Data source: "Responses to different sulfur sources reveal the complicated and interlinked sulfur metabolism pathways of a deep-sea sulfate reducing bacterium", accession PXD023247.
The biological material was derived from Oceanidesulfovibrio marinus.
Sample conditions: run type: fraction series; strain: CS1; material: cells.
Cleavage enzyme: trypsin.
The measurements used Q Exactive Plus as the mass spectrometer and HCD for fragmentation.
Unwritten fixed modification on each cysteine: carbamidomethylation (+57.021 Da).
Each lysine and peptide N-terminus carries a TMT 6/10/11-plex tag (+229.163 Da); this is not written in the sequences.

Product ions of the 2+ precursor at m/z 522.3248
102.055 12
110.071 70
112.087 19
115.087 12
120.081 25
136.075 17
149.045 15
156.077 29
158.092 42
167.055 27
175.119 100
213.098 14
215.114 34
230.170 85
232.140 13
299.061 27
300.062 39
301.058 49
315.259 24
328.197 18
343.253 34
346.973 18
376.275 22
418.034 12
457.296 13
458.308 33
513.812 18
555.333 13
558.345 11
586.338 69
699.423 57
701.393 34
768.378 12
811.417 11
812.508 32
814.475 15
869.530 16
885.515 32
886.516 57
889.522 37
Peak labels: 102.055 is imm(E) | 112.087 is imm(R-NH3) | 158.092 is y1-NH3 | 175.119 is y1 | 215.114 is y2-NH3 | 230.170 is intact tag | 232.140 is y2 | 315.259 is a1 | 328.197 is y3-NH3 | 343.253 is b1 | 457.296 is b2 | 458.308 is y4 | 513.812 is precursor-NH3++ | 558.345 is a3 | 586.338 is b3 | 699.423 is b4 | 701.393 is y6 | 812.508 is b5 | 869.530 is b6
Interpretation: INEILGR
Confidence: near certain, 99%
Mods: only the fixed ones
Elemental formula: C43[13C]4H83N12[15N]O13
Bonds covered: 6 of 6
Protein: Potassium channel protein (DQK91_07160, A0A6P1ZLY7)
Position in protein: 106-112
Neutral mass: 1042.635 Da